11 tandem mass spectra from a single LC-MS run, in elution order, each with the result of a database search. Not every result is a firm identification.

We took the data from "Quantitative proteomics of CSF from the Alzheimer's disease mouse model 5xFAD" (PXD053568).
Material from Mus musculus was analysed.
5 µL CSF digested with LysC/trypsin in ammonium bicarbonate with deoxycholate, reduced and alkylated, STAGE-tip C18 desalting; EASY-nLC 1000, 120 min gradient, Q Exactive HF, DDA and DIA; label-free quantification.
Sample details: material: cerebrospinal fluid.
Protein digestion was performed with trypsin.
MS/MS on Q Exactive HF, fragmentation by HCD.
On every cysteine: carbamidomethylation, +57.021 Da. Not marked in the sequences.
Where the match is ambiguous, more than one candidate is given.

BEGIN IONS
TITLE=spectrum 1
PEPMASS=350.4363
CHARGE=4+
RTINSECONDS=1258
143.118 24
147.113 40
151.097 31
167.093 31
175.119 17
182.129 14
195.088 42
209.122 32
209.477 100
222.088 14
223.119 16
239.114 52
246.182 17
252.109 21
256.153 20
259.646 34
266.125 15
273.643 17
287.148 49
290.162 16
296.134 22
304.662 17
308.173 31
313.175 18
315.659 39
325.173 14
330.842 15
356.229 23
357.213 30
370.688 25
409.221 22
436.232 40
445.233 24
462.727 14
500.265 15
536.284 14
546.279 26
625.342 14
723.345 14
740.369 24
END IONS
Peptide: THGLHLN(+0.98)NHQVK
Confidence: 95%
Marked peaks: 147.113 [y_1]; 209.122 [y_5^3]; 239.114 [b_2]; 246.182 [y_2]; 256.153 [y_4^2]; 273.643 [b_5^2]; 296.134 [b_3]; 304.662 [y_5-NH3^2]; 308.173 [internal HGL]; 313.175 [y_5^2]; 325.173 [y_11^4]; 330.842 [y_8^3]; 356.229 [y_3-H2O]; 357.213 [y_3-NH3]; 370.688 [y_6^2]; 409.221 [b_4]; 445.233 [internal HGLH]; 546.279 [b_5]; 625.342 [y_5]; 723.345 [y_6-NH3]; 740.369 [y_6]

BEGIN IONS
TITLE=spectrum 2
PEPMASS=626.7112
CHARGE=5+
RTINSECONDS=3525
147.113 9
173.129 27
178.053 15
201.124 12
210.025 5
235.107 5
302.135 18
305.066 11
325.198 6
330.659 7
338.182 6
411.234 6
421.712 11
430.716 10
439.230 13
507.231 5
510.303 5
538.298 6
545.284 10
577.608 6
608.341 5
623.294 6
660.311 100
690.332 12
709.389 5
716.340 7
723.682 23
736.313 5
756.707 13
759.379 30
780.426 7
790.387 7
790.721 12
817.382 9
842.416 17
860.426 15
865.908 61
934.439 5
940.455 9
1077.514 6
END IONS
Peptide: RPAYGDVTVTSLHPGGSAHFHCATGYQLK picked at isotope +2
Confidence: 99%
Marked peaks: 147.113 [y_1]; 173.129 [internal VT-CO]; 201.124 [internal VT]; 235.107 [internal AY]; 325.198 [b_3]; 330.659 [b_6^2]; 338.182 [internal SLH]; 421.712 [b_8-H2O^2]; 430.716 [b_8^2]; 439.230 [internal TSLH]; 507.231 [internal PGGSAH]; 545.284 [b_5]; 577.608 [y_16^3]; 608.341 [y_5]; 623.294 [y_17^3]; 660.311 [b_6]; 709.389 [y_6]; 723.682 [y_20^3]; 756.707 [y_21^3]; 759.379 [b_7]; 780.426 [y_7]; 790.387 [y_22^3]; 790.721 [y_22^3+i]; 817.382 [y_15^2]; 842.416 [b_8-H2O]; 860.426 [b_8]; 865.908 [y_16^2]; 934.439 [y_17^2]; 940.455 [y_8]; 1077.514 [y_9]

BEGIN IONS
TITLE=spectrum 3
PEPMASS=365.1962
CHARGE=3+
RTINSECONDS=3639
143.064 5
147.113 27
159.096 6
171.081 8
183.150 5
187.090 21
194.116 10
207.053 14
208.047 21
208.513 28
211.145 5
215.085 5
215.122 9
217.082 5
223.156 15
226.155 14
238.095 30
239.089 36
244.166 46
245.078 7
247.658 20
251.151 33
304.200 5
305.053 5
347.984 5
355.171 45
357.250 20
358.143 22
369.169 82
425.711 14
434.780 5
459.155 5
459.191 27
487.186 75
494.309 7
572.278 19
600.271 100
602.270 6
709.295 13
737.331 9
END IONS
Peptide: M(+15.99)ID(-18.01)ELHLPK
Confidence: 75%
Runners-up: M(+15.99)IDE(-18.01)LHLPK (prob. 10%)
The doubt is over which residue is modified.
Marked peaks, assuming the first: 147.113 [y_1]; 183.150 [internal LP-CO]; 211.145 [internal LP]; 223.156 [internal LH-CO]; 226.155 [y_2-H2O]; 244.166 [y_2]; 247.658 [y_4^2]; 251.151 [internal LH]; 304.200 [y_5^2]; 357.250 [y_3]; 358.143 [b_3]; 369.169 [b_6^2]; 425.711 [b_7^2]; 459.191 [a_4]; 487.186 [b_4]; 494.309 [y_4]; 572.278 [a_5]; 600.271 [b_5]; 737.331 [b_6]

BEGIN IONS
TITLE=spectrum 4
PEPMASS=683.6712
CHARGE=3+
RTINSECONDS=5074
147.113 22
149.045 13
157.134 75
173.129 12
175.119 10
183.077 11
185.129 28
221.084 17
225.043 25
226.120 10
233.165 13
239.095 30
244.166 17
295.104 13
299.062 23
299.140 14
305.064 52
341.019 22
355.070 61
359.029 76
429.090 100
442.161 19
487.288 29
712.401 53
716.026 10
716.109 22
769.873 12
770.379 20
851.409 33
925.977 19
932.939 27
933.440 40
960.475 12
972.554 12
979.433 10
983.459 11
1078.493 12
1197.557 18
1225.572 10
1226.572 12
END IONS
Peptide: ALYYDLITNPDIHSTYK, carrying a sodium ion in place of a proton (+21.982 Da) at an undetermined site
Confidence: 40%
Runners-up: none of these (prob. 60%)
Marked peaks: 147.113 [y_1]; 157.134 [a_2]; 185.129 [b_2]; 442.161 [internal YYD]; 769.873 [y_13^2]; 770.379 [y_13^2+i]; 851.409 [y_14^2]; 932.939 [y_15^2]; 933.440 [y_15^2+i]; 1078.493 [y_9-H2O]; 1197.557 [y_10]

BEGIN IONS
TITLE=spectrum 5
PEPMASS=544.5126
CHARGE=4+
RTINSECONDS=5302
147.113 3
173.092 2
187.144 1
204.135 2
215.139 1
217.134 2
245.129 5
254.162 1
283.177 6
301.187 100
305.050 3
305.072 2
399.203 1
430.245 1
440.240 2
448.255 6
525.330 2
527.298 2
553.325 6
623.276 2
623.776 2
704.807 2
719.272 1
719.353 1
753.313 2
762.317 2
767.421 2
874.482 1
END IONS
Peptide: RPWLVDYGESGEQVAGFVK, carrying a calcium ion in place of two protons (+37.947 Da) at an undetermined site
Confidence: 40%
Runners-up: none of these (prob. 60%)
Marked peaks: 147.113 [y_1]; 254.162 [b_2]; 440.240 [b_3]; 525.330 [a_4]; 553.325 [b_4]; 623.276 [y_12^2]; 623.776 [y_12^2+i]; 704.807 [y_13^2]; 753.313 [y_14-H2O^2]; 762.317 [y_14^2]; 767.421 [b_6]

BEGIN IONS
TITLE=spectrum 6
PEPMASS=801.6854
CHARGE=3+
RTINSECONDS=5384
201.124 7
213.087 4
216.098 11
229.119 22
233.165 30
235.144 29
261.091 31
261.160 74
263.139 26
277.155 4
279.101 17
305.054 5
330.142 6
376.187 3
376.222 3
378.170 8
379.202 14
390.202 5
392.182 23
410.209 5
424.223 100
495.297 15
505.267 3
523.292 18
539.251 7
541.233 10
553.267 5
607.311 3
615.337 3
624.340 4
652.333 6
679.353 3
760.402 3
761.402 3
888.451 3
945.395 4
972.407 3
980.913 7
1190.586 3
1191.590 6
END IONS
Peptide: TNNIAYEDVVGGEDWSPIEEK, carrying a potassium ion in place of a proton (+37.956 Da) at an undetermined site
Confidence: 40%
Runners-up: none of these (prob. 60%)
Marked peaks: 216.098 [b_2]; 330.142 [b_3]; 615.337 [y_5]; 888.451 [y_7]; 945.395 [y_16^2]; 972.407 [y_17-NH3^2]; 980.913 [y_17^2]

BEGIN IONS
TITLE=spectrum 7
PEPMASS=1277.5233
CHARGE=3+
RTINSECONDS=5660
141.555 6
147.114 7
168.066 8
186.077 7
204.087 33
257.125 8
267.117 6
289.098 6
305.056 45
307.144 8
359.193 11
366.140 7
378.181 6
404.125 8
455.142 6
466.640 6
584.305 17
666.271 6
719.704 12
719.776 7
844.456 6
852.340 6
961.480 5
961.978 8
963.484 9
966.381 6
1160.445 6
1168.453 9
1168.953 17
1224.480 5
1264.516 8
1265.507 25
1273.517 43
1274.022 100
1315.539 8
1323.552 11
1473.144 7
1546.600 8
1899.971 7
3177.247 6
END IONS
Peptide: MYCGADGEWLVPIGN(+0.98)CLCNAGHEEQNGECQACK picked at isotope +2
Confidence: 35%
Runners-up: MYCGADGEWLVPIGNCLCN(+0.98)AGHEEQNGECQACK picked at isotope +2 (prob. 35%); MYCGADGEWLVPIGNCLCNAGHEEQNGECQACK picked at isotope +3 (prob. 10%); none of these (prob. 20%)
Deamidation and a 13C precursor both add about 1 Da.
Marked peaks, assuming the first: 147.114 [y_1]; 267.117 [a_2]; 289.098 [internal CQ]; 307.144 [y_2]; 378.181 [y_3]; 404.125 [internal CGAD]; 455.142 [b_3]; 666.271 [y_5]; 852.340 [y_7]; 966.381 [y_8]; 1160.445 [y_20-NH3^2]; 1168.953 [y_20^2]; 1264.516 [b_11-H2O]; 1265.507 [y_22-NH3^2]; 1274.022 [y_22^2]; 1323.552 [y_23^2]; 1473.144 [y_25^2]; 1546.600 [y_13]

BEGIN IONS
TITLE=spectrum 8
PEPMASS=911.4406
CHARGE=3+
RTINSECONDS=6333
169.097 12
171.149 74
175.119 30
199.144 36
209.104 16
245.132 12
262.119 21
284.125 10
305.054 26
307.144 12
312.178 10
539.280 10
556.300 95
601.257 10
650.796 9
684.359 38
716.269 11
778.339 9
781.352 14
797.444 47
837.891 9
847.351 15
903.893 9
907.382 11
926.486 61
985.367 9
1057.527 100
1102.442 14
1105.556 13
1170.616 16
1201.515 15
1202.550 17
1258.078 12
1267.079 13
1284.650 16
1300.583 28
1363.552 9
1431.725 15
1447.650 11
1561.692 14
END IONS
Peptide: VVESGDQDHSFVFNIMEIQPFHR picked at isotope +1
Confidence: 99%
Marked peaks: 171.149 [a_2]; 175.119 [y_1]; 199.144 [b_2]; 245.132 [internal IM]; 262.119 [internal FN]; 312.178 [y_2]; 556.300 [y_4]; 601.257 [b_11^2]; 650.796 [b_12^2]; 684.359 [y_5]; 781.352 [b_14^2]; 797.444 [y_6]; 837.891 [b_15^2]; 926.486 [y_7]; 1057.527 [y_8]; 1170.616 [y_9]; 1201.515 [b_11]; 1258.078 [y_21-H2O^2]; 1267.079 [y_21^2]; 1284.650 [y_10]; 1300.583 [b_12]; 1431.725 [y_11]; 1447.650 [b_13]; 1561.692 [b_14]

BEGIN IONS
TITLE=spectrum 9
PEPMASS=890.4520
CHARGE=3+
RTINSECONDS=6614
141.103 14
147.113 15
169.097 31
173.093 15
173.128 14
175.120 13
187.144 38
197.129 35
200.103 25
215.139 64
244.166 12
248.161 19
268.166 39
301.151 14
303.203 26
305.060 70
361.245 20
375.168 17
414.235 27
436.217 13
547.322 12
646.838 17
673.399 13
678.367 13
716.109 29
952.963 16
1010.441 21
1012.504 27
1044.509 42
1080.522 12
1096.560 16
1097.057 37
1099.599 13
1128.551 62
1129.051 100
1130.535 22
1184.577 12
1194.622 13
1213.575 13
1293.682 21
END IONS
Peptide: LTAQPAPSPEDLTLSM(+15.99)STIMWLTK with a sodium ion in place of a proton (+21.982 Da); the site is not settled
Confidence: 35%
Runners-up: none of these (prob. 65%)
Marked peaks: 147.113 [y_1]; 187.144 [a_2]; 197.129 [b_2-H2O]; 215.139 [b_2]; 248.161 [y_2]; 268.166 [b_3-H2O]; 301.151 [internal TAQ]; 361.245 [y_3]; 414.235 [b_4]; 547.322 [y_4]; 678.367 [y_5]; 1012.504 [y_18-CH4SO^2]; 1044.509 [y_18^2]; 1128.551 [y_20^2]; 1129.051 [y_20^2+i]

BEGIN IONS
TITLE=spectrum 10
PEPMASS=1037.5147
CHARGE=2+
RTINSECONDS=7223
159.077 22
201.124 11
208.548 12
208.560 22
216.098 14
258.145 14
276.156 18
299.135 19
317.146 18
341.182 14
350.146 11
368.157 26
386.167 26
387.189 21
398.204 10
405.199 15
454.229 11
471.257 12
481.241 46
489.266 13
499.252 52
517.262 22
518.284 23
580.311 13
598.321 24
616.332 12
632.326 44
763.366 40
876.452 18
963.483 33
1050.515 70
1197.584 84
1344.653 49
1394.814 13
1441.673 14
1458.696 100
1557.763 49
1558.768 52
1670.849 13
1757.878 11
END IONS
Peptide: SAGTSLVNFFSSLMNLEEK
Confidence: 99%
Marked peaks: 159.077 [b_2]; 201.124 [internal SL]; 216.098 [b_3]; 258.145 [y_2-H2O]; 276.156 [y_2]; 299.135 [b_4-H2O]; 317.146 [b_4]; 386.167 [b_5-H2O]; 387.189 [y_3-H2O]; 405.199 [y_3]; 489.266 [a_6]; 499.252 [b_6-H2O]; 517.262 [b_6]; 518.284 [y_4]; 598.321 [b_7-H2O]; 616.332 [b_7]; 632.326 [y_5]; 763.366 [y_6]; 876.452 [y_7]; 963.483 [y_8]; 1050.515 [y_9]; 1197.584 [y_10]; 1344.653 [y_11]; 1441.673 [y_12-NH3]; 1458.696 [y_12]; 1557.763 [y_13]; 1558.768 [y_13+i]; 1670.849 [y_14]; 1757.878 [y_15]

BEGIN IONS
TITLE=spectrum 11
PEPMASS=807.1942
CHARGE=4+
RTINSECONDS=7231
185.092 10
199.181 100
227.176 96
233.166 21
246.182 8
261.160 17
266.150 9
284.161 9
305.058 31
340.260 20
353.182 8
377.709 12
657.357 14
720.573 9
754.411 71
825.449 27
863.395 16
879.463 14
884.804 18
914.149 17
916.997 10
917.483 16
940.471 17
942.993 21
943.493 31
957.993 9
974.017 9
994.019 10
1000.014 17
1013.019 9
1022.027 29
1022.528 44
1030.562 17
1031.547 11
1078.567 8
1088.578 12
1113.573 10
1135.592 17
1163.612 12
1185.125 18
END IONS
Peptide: LLLFSPSVVNLGTPLSVGVQLLDAPPGQEVK with a calcium ion in place of two protons (+37.947 Da); the site is not settled
Confidence: 40%
Runners-up: none of these (prob. 60%)
Marked peaks: 185.092 [internal SP]; 199.181 [a_2]; 227.176 [b_2]; 233.166 [internal LF-CO]; 246.182 [y_2]; 261.160 [internal LF]; 266.150 [internal APP]; 284.161 [internal PSV]; 340.260 [b_3]; 377.709 [y_7^2]; 657.357 [y_6]; 754.411 [y_7]; 825.449 [y_8]; 942.993 [y_18^2]; 943.493 [y_18^2+i]; 1013.019 [y_20-H2O^2]; 1022.027 [y_20^2]; 1022.528 [y_20^2+i]; 1078.567 [y_21^2]; 1135.592 [y_22^2]; 1185.125 [y_23^2]